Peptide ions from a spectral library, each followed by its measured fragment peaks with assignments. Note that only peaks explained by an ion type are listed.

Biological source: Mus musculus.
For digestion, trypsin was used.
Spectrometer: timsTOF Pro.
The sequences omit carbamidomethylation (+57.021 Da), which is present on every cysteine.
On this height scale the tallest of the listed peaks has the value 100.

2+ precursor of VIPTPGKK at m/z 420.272
213.160 <2> = b2
275.206 <5> = y2
314.195 <3> = y6^2+
332.229 <4> = y3
429.283 <81> = y4
512.318 <3> = y5-18
530.326 <21> = y5
609.372 <16> = y6-18
627.382 <100> = y6
740.465 <2> = y7
How sure: near certain